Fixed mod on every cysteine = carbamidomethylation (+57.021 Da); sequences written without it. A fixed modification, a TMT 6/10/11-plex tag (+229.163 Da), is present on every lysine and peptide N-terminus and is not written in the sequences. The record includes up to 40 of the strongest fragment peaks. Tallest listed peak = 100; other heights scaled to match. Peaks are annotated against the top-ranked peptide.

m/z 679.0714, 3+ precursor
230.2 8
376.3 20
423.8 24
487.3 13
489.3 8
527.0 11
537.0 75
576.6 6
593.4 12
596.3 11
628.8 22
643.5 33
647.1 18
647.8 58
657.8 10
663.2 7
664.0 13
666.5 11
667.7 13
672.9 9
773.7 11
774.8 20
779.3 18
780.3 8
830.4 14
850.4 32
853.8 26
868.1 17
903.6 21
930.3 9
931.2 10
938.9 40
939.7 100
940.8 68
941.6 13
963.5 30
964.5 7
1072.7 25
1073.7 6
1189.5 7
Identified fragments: 376.3 y1 +K, 489.3 y2 +L, 423.8 y3^2+ +K, 1072.7 y5 +PE, 537.0 y5^2+, 593.4 y6^2+ +L, 628.8 y7^2+ +A, 774.8 y9^2+ +YE, 868.1 y11^2+ +GE, 487.3 b3 +AGE, 779.3 b5 +YE, 850.4 b6 +A, 963.5 b7 +L, 1189.5 b9 +PE, 773.7 b10^2+ +K, 830.4 b11^2+ or y10-H2O^2+, 780.3 b5 13C, 964.5 b7 13C, 1073.7 y5 13C
Candidate: AGEYEALPEKLK
ID confidence: 99%
Modifications: only the fixed ones
Precursor mass error: -2.3 ppm
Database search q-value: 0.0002
Source protein: Formimidoyltransferase-cyclodeaminase (Ftcd, O88618)
Measured neutral mass: 2034.192 Da
Order not fixed by the main ion series: G2-E3, Y4-E5, P8-E9

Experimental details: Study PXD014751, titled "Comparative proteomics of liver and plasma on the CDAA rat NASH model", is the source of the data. This sample is of Rattus norvegicus origin. Experimental condition: strain: Han Wistar (RjHan:WI); time: 12 weeks on diet; diet: CDAA and CSAA animals mixed in one TMT plex. The proteins underwent trypsin digestion. MS/MS on Orbitrap Fusion Lumos, fragmentation by CID. Fragment masses are of low resolution, good to about 0.5 m/z.